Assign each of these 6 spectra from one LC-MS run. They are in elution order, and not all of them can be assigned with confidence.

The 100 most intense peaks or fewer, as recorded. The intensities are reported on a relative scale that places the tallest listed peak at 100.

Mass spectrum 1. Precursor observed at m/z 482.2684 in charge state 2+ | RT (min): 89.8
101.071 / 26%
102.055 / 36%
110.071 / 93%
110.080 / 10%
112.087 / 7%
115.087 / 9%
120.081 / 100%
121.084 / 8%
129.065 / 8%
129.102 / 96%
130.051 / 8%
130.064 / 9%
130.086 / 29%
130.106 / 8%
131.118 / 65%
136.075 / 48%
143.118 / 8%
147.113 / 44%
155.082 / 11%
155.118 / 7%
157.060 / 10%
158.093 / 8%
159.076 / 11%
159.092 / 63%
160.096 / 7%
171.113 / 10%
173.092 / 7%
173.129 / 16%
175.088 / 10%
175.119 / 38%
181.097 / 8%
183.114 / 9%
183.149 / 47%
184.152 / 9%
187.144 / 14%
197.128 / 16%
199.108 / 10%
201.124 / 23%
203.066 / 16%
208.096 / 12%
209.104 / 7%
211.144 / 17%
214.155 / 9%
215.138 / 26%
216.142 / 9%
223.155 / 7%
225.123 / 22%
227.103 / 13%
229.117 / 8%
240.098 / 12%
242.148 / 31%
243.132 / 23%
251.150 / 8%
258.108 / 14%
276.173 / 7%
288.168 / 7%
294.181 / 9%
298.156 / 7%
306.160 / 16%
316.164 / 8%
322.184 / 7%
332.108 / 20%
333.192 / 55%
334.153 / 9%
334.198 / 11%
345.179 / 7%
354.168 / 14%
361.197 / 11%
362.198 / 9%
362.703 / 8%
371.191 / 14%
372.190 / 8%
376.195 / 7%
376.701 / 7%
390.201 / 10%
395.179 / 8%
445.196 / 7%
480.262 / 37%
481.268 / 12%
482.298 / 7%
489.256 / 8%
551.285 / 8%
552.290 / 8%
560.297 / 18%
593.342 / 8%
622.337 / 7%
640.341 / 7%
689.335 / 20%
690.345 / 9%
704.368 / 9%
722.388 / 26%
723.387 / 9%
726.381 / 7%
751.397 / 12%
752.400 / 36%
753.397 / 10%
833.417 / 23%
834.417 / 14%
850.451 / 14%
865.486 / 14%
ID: LQEIFWK (confidence 99%)
Fragment matches:
mz,ion
101.071,immonium Q
102.055,immonium E
120.081,immonium F
121.084,immonium F+i
129.102,y1-18
130.086,y1-17
147.113,y1
159.092,immonium W
160.096,immonium W+i
214.155,a2
225.123,b2-17
242.148,b2
316.164,y2-17
333.192,y2
334.198,y2+i
354.168,b3-17
371.191,b3
372.190,int(EIF-18)
390.201,int(EIF)
480.262,y3
481.268,y3+i
593.342,y4
704.368,y5-18
722.388,y5
723.387,y5+i
833.417,y6-17
834.417,y6-17+i
850.451,y6

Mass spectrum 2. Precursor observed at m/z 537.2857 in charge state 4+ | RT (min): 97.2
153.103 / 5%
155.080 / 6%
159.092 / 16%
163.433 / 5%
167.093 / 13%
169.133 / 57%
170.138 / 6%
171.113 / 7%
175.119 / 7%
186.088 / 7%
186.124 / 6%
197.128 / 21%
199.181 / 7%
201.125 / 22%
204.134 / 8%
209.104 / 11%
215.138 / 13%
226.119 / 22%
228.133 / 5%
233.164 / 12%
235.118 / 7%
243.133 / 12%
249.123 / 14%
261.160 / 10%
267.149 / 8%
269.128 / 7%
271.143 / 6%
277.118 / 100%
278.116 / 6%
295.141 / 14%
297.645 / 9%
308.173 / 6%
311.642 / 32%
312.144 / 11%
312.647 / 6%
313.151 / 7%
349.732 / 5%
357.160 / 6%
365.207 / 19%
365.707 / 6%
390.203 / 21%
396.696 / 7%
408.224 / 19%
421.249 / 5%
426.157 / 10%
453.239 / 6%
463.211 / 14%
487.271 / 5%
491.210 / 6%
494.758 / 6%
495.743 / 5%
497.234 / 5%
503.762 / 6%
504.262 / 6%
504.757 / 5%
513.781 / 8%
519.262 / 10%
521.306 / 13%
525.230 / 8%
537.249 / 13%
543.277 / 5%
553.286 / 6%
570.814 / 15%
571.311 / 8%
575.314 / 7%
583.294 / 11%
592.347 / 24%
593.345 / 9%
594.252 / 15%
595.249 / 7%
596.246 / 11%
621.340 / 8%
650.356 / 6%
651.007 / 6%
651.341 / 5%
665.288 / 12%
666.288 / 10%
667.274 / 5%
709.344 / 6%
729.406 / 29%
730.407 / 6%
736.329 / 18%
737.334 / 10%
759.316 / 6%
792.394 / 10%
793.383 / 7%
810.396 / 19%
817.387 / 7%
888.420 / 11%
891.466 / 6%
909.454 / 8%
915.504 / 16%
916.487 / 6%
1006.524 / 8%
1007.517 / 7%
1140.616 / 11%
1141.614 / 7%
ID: ELAAIVAEELTTLGHFFER (confidence 35%)
Fragment matches:
mz,ion
175.119,y1
215.138,a2
226.119,y3^2
243.133,b2
396.696,y6^2
453.239,y7^2
494.758,y8-18^2
503.762,y8^2
504.262,y8^2+i
792.394,y6
888.420,y7-17
1006.524,y8
1140.616,b11
1141.614,b11+i

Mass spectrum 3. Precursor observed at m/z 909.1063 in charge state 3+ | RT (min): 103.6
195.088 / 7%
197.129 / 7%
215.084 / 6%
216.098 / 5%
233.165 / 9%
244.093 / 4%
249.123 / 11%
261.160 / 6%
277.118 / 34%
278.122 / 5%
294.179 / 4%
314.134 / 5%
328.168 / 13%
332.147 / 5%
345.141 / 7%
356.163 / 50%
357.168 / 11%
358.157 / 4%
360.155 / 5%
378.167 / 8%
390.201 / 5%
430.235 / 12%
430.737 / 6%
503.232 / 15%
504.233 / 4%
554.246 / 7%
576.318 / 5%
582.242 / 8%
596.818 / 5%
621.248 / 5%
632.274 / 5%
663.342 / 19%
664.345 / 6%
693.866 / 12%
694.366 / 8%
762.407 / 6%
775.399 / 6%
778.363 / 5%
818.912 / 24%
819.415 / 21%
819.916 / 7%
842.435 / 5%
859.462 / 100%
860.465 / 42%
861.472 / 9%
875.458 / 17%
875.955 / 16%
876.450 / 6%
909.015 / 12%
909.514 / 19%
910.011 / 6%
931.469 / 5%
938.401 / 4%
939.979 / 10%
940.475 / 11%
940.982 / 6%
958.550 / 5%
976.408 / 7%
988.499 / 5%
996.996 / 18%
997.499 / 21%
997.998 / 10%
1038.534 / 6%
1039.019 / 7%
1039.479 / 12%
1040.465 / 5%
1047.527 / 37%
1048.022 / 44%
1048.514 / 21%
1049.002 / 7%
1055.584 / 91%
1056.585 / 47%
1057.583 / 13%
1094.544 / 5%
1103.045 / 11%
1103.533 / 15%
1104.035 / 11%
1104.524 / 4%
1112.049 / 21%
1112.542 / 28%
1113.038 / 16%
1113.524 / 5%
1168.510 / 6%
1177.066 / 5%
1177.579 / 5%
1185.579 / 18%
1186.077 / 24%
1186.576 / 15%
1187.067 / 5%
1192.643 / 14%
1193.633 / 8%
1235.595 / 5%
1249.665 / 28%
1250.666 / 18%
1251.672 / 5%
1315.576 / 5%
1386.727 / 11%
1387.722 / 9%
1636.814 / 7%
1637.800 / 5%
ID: C[Pyro-carbamidomethyl]VIFETNEISYHGHPVPVSSGGVTR (confidence 70%)
Fragment matches:
mz,ion
195.088,int(HG)
197.129,int(PV)
215.084,a2
216.098,int(TN)
233.165,int(IF-28)
244.093,int(NE)
249.123,int(FE-28)
261.160,int(IF)
277.118,int(FE)
278.122,int(FE)+i
294.179,int(PVP)
328.168,a3
332.147,int(HGH)
345.141,int(ETN)
356.163,b3
357.168,b3+i
360.155,int(FET-18)
378.167,int(FET)
390.201,int(IFE)
430.235,y9^2
430.737,y9^2+i
503.232,b4
504.233,b4+i
596.818,y12^2
632.274,b5
663.342,y7
664.345,y7+i
693.866,y14^2
694.366,y14^2+i
762.407,y8
775.399,y15^2
818.912,y16^2
819.415,y16^2+i
819.916,y16^2+2i
842.435,y9-17
859.462,y9
860.465,y9+i
861.472,y9+2i
875.458,y17^2
875.955,y17^2+i
876.450,y17^2+2i
931.469,y18-17^2
939.979,y18^2
940.475,y18^2+i
940.982,y18^2+2i
976.408,b8
996.996,y19^2
997.499,y19^2+i
997.998,y19^2+2i
1039.019,y20-17^2
1047.527,y20^2
1048.022,y20^2+i
1048.514,y20^2+2i
1055.584,y11
1056.585,y11+i
1057.583,y11+2i
1103.045,y21-18^2
1103.533,y21-17^2
1104.035,y21-17^2+i
1112.049,y21^2
1112.542,y21^2+i
1113.038,y21^2+2i
1177.066,y22-17^2
1185.579,y22^2
1186.077,y22^2+i
1186.576,y22^2+2i
1192.643,y12
1249.665,y13
1250.666,y13+i
1251.672,y13+2i
1386.727,y14
1387.722,y14+i
1636.814,y16

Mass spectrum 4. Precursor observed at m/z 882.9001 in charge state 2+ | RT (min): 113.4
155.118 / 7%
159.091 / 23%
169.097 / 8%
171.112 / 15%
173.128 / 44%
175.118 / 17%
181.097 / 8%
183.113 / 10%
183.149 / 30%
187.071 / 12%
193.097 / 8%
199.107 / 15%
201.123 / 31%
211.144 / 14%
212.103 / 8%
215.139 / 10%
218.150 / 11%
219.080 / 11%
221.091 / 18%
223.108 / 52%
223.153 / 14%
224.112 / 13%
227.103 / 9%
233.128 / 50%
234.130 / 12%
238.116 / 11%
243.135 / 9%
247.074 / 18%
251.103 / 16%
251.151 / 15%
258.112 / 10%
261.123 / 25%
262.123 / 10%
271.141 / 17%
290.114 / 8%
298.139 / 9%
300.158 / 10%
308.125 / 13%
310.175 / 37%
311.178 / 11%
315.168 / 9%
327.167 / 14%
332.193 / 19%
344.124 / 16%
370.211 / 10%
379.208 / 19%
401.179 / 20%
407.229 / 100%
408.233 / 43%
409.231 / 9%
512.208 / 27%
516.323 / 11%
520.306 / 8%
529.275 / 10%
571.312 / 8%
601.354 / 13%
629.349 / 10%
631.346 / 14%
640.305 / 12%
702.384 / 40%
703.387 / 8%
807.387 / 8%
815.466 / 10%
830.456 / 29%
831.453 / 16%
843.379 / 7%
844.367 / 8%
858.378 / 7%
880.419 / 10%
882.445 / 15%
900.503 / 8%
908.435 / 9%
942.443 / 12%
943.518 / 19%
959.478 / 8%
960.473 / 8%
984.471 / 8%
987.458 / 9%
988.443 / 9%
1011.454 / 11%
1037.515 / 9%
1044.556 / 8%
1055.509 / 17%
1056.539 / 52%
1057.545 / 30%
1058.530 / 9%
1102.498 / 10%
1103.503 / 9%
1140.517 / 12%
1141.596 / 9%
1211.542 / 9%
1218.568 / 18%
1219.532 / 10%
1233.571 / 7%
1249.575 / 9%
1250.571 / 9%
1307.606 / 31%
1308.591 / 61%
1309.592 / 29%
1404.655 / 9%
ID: DMPIPAEMFTQ[Deamidated]QAER (confidence 45%); else DMPIPAEMFTQQ[Deamidated]AER (confidence 45%)
The doubt is over which residue is modified.
Fragment matches, taking the likeliest candidate:
mz,ion
175.118,y1
219.080,a2
247.074,b2
344.124,b3
880.419,y7
1011.454,y8
1140.517,y9
1211.542,y10
1308.591,y11
1309.592,y11+i
1404.655,y12-17

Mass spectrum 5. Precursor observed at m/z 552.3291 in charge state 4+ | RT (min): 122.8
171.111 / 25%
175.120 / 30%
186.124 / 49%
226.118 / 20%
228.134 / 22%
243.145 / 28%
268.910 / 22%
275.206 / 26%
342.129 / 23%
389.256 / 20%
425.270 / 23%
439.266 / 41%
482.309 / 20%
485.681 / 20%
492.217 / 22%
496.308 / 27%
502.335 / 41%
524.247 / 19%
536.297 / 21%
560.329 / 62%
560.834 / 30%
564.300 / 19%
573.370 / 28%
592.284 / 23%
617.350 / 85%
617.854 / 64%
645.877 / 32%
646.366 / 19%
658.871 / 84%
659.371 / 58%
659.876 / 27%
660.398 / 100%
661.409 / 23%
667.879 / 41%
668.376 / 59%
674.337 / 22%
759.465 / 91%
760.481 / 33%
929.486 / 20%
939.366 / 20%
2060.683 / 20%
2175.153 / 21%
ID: AVK[Carbamidomethyl]TVLAHLENTIVSALNKK (confidence 45%); else AVKTVLAH[Carbamidomethyl]LENTIVSALNKK (confidence 15%); else [Carbamidomethyl]-AVKTVLAHLENTIVSALNKK (confidence 10%)
The doubt is over which residue is modified.
Fragment matches, taking the likeliest candidate:
mz,ion
171.111,b2
228.134,int(LN)
243.145,int(NK)
275.206,y2
389.256,y3
439.266,b8^2
502.335,y4
560.329,b10^2
560.834,b10^2+i
573.370,y5
617.350,b11^2
617.854,b11^2+i
658.871,b12-18^2
659.371,b12-18^2+i
659.876,b12-18^2+2i
660.398,y6
667.879,b12^2
668.376,b12^2+i
759.465,y7

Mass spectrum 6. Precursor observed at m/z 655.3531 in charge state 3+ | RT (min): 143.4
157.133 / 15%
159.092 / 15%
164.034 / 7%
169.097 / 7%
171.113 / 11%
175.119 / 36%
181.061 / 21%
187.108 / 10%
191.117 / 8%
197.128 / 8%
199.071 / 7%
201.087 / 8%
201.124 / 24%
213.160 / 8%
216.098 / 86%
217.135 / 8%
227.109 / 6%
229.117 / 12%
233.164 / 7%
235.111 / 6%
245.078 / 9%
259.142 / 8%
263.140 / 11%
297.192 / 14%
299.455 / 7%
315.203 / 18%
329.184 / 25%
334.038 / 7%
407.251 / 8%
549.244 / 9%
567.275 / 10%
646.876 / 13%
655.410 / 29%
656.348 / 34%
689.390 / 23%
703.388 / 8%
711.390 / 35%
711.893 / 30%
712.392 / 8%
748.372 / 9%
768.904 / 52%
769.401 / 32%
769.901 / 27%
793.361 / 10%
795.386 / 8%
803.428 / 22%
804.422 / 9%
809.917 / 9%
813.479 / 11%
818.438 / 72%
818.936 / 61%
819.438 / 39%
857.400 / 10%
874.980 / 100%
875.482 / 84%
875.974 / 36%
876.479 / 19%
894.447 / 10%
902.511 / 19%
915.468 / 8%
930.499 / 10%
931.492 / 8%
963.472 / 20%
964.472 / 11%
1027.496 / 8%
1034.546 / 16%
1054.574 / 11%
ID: SQLVDEVVAVVNNSVITR plus a sodium ion in place of a proton (+21.982 Da), site not determined (confidence 90%)
Fragment matches:
mz,ion
169.097,int(SV-18)
171.113,int(VA)
175.119,y1
187.108,int(SV)
199.071,b2-17
213.160,int(LV)
216.098,b2
259.142,y2-17
329.184,b3
689.390,y6
711.390,y13^2
711.893,y13^2+i
712.392,y13^2+2i
768.904,y14^2
769.401,y14^2+i
769.901,y14^2+2i
793.361,b7
803.428,y7
809.917,y15-17^2
818.438,y15^2
818.936,y15^2+i
819.438,y15^2+2i
874.980,y16^2
875.482,y16^2+i
902.511,y8
930.499,y17-17^2
963.472,b9
964.472,b9+i

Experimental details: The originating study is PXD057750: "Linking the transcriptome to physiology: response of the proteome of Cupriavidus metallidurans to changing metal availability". The sample material stems from Cupriavidus metallidurans CH34. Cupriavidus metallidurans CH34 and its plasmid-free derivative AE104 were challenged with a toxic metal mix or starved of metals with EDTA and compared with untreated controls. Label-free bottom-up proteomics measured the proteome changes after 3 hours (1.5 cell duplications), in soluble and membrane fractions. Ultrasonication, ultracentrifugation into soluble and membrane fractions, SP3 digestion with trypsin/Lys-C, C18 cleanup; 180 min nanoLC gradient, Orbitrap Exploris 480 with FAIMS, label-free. Sample details: medium: Tris-buffered mineral salt medium with sodium gluconate. The sample was digested using trypsin. MS2 spectra: HCD, acquired on Orbitrap Exploris 480.